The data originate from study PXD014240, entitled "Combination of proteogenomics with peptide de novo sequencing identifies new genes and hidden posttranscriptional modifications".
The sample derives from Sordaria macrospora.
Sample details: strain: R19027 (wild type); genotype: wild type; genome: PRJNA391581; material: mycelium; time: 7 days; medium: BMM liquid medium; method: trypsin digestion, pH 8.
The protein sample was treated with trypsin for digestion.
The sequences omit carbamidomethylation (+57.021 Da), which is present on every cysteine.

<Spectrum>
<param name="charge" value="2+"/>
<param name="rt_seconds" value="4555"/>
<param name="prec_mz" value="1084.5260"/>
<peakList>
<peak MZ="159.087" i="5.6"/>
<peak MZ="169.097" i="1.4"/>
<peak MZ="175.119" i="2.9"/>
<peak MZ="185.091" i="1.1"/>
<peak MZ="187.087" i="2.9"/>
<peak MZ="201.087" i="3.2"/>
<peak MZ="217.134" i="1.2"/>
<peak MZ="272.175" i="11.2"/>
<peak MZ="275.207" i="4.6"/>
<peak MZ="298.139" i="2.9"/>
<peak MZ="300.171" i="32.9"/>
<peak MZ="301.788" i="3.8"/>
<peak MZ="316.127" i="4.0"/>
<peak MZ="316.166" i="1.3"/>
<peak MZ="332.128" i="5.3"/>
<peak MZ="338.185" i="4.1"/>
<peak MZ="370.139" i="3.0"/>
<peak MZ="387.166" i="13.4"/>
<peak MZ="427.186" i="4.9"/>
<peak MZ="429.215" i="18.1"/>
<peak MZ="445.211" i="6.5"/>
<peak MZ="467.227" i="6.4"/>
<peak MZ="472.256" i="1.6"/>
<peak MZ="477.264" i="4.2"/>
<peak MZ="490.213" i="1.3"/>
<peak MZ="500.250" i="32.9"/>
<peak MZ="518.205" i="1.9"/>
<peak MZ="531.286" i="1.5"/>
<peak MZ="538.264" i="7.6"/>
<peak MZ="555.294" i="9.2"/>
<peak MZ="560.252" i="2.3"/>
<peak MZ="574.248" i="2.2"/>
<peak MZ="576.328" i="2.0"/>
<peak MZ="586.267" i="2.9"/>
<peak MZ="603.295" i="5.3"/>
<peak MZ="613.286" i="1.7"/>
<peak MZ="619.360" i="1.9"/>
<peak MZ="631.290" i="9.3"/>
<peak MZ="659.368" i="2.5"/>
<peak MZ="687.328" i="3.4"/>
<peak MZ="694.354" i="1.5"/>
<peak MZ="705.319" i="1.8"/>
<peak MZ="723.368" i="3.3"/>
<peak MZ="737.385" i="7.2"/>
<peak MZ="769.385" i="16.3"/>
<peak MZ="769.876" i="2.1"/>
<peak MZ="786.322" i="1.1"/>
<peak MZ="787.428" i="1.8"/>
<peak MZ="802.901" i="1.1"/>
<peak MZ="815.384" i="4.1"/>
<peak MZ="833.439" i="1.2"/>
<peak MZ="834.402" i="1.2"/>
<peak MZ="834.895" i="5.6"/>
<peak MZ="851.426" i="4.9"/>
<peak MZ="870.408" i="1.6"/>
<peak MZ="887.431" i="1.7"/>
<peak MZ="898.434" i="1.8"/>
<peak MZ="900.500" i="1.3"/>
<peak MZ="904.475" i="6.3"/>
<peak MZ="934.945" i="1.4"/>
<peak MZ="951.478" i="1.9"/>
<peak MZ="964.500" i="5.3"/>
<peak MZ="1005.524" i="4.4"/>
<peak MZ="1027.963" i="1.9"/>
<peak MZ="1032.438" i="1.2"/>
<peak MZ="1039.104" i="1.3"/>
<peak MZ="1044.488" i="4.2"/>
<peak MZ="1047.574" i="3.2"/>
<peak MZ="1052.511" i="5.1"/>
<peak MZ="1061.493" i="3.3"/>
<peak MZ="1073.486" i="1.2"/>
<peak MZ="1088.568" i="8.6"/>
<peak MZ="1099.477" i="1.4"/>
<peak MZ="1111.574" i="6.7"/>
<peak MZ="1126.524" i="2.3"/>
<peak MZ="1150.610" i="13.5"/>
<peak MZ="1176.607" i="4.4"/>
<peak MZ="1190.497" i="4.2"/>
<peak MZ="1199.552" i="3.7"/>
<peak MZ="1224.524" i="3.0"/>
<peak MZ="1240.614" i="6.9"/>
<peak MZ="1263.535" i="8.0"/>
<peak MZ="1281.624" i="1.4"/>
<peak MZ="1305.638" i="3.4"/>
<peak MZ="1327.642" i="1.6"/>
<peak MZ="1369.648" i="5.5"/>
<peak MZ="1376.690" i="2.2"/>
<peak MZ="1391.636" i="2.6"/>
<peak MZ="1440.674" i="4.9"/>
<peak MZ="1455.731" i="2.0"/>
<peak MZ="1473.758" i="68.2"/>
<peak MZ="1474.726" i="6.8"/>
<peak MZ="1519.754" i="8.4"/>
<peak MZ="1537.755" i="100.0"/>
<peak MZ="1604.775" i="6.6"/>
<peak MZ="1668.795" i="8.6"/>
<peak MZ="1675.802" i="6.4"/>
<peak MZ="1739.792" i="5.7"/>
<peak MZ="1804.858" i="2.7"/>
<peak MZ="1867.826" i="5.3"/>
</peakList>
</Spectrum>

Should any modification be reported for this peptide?
Yep: oxidation on M13.

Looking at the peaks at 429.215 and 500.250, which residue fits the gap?
Peak-to-peak difference 71.035; matches alanine (A), residue mass 71.037.

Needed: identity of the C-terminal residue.
K, that is, lysine.

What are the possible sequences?
LWEAMPAEEFIQM[Oxidation]VSDKK
Confidence: 99%

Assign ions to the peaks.
169.097 internal PA; 201.087 internal EA; 272.175 a_2; 275.207 y_2; 298.139 internal PAE; 300.171 b_2; 316.127 internal WE; 332.128 internal EAM; 387.166 internal WEA; 429.215 b_3; 472.256 a_4; 477.264 y_4; 500.250 b_4; 518.205 internal WEAM; 574.248 internal PAEEF; 576.328 y_5; 603.295 a_5; 613.286 b_5-H2O; 631.290 b_5; 659.368 y_6-CH4SO; 687.328 internal PAEEFI; 723.368 y_6; 769.385 y_13 2+; 787.428 y_7-CH4SO; 802.901 y_14-CH4SO 2+; 834.402 y_7-NH3; 834.895 y_14 2+; 851.426 y_7; 870.408 y_15 2+; 934.945 y_16 2+; 964.500 y_8; 1027.963 y_17 2+; 1047.574 y_9-CH4SO; 1111.574 y_9; 1240.614 y_10; 1369.648 y_11; 1473.758 y_13-CH4SO; 1519.754 y_13-H2O; 1537.755 y_13; 1668.795 y_14